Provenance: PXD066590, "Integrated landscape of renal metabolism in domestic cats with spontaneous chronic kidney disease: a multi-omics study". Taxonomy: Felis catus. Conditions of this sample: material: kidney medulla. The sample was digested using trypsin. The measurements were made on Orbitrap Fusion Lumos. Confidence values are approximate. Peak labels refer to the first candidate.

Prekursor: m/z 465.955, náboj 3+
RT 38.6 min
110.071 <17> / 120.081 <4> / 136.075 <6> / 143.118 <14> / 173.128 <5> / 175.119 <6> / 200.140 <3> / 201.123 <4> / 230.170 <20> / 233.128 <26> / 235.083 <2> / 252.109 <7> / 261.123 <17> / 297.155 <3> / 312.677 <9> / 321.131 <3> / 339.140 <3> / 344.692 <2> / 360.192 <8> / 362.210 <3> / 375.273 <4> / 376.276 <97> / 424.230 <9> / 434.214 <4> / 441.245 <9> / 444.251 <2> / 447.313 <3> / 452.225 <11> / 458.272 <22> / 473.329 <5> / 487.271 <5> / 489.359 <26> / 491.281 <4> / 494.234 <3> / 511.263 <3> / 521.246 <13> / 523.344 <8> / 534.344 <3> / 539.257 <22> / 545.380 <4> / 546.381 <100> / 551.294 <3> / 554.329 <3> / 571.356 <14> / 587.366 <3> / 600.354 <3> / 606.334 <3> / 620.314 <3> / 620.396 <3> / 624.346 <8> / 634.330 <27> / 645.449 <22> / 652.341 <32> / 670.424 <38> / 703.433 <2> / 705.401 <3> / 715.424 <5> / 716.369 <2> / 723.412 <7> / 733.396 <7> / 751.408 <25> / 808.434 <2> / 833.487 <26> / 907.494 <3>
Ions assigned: y1 (376.276), y2 (489.359), y3 (546.381), y4 (645.449), b2 (201.123), b4 (452.225), b5 (539.257), b6 (652.341), b7 (751.408), b9 (907.494), b3-H2O (297.155), b4-H2O (434.214), b5-H2O (521.246), b5-H2O++ (261.123), b6-H2O (634.330), b7-H2O (733.396), a2 (173.128), a4 (424.230), a5 (511.263), a6 (624.346), a7 (723.412), int. NH (252.109), int. NHS-H2O (321.131), int. NHS (339.140), H immonium (110.071), cleaved tag (230.170)
Ranking:
#1 SINHSLVVGLK(+229.16) - 0.99
Mods: a TMT 6/10/11-plex tag on K11 | Explained intensity: 65% | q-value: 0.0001 | Protein match: Protein-glutamine gamma-glutamyltransferase 2 (TGM2, A0ABI7XYT1) | Location: 504-514 | Organism: Felis catus | Neutral mass: 1394.843 Da | Order not shown by the fragments: S1-I2, N3-H4